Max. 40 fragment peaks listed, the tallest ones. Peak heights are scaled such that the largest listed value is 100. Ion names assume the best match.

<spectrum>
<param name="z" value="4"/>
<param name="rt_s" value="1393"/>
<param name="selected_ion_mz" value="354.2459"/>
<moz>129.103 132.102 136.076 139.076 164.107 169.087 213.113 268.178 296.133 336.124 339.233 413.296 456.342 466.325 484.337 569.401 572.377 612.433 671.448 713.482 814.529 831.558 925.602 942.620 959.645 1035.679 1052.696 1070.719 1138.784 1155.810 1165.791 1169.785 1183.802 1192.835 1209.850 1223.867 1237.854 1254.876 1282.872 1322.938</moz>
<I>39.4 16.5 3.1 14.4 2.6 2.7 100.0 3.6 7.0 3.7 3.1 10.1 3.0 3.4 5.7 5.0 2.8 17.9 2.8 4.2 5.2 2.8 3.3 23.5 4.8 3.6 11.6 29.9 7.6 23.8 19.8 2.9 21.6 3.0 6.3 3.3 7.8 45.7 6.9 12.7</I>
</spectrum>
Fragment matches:
y1: 132.102
b2-NH3: 268.178
b3: 413.296
a4: 456.342
b4-H2O: 466.325
b4: 484.337
b5: 612.433
b6: 713.482
b7: 814.529
b8-NH3: 925.602
b8: 942.620
b9: 1070.719
a10: 1155.810
b10-H2O: 1165.791
b10: 1183.802
a11: 1254.876
b11: 1282.872
Ranking:
#1 RKKAKTTKKIVL 99%
Chemical formula: C64H124N20O15 | Monoisotopic mass: 1412.9555 Da | Precursor error: -0.7 ppm | Explained intensity: 49% | Bond coverage: 9 of 11 | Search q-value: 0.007 | Measured neutral mass: 1412.954 Da | Order taken from the database: R1-K3

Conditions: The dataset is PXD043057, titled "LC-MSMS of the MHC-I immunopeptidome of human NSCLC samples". Biological source: Homo sapiens. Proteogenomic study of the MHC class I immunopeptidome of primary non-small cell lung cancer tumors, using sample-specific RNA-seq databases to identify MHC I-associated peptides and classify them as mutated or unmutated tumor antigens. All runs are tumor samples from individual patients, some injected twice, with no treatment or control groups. Sample details: material: lung tumor tissue; clinical group: non-small cell lung carcinoma; extract: MHC class I immunoprecipitation (W6/32), eluted peptides. No protease was used to prepare these peptides. Instrument for these spectra: orbitrap.